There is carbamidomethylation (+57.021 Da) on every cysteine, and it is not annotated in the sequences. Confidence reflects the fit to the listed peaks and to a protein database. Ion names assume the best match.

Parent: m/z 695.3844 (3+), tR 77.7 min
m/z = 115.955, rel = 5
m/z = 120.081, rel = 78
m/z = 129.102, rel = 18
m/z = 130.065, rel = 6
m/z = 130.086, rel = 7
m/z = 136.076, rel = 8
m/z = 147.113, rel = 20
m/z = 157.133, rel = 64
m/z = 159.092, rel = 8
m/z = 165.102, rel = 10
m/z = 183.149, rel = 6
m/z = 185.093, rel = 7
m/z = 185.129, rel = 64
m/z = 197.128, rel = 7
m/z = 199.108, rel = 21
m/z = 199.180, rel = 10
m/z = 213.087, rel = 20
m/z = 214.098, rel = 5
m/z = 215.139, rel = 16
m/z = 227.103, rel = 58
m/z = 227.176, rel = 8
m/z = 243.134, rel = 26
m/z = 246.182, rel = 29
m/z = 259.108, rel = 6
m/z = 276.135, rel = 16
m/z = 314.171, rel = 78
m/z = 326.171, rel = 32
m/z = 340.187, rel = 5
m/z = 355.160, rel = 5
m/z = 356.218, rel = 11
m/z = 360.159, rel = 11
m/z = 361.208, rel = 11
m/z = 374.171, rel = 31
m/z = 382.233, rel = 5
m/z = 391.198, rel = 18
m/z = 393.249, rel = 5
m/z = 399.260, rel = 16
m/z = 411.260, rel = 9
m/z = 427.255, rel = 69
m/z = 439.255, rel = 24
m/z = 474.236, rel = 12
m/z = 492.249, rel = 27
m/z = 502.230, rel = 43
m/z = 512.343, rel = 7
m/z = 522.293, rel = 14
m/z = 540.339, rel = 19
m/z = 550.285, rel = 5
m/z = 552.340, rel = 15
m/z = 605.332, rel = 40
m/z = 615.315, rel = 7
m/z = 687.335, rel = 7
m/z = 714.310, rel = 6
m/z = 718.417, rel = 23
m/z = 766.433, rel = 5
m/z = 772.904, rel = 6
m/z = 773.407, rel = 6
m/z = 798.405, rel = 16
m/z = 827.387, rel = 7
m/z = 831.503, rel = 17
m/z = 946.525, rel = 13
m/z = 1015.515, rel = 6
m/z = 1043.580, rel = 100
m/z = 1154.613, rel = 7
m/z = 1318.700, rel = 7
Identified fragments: 120.081 (imm. F), 129.102 (y1-H2O), 130.086 (y1-NH3), 147.113 (y1), 157.133 (a2), 185.093 (internal-PD-CO), 185.129 (b2), 199.108 (internal-PE-CO), 199.180 (internal-II-CO), 213.087 (internal-PD), 215.139 (internal-LE-CO), 227.103 (internal-PE), 227.176 (internal-II), 243.134 (internal-LE), 246.182 (y2), 276.135 (internal-FQ), 314.171 (b3), 326.171 (internal-PDL), 340.187 (internal-IPE), 356.218 (internal-LEI), 360.159 (internal-IMD), 361.208 (y3), 374.171 (internal-PEF), 399.260 (a4), 427.255 (b4), 439.255 (internal-PDLI), 474.236 (y4-H2O), 492.249 (y4), 502.230 (internal-PEFQ), 512.343 (a5), 522.293 (y9^2), 540.339 (b5), 552.340 (internal-PDLII), 605.332 (y5), 714.310 (internal-PEFQPD), 718.417 (y6), 766.433 (b7), 772.904 (y13^2), 773.407 (y13^2 13C), 831.503 (y7), 946.525 (y8), 1043.580 (y9), 1154.613 (y10-NH3), 1318.700 (y11)
Rank 1: ALEIIPEFQPDLIIMDVK (confident)
Modifications: none; Elemental formula: C97H158N20O28S; Theoretical neutral mass: 2083.1275 Da; Matched intensity: 88%; Bond coverage: 14 of 17; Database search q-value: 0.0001; Organism: Dehalobacter restrictus; Order not shown by the fragments: A1-L2, P6-E7, F8-Q9

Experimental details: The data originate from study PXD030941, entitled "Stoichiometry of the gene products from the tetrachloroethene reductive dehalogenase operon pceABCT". This one is from Dehalobacter restrictus. Protease: trypsin. Instrument: Orbitrap Exploris 480 (fragmentation by HCD).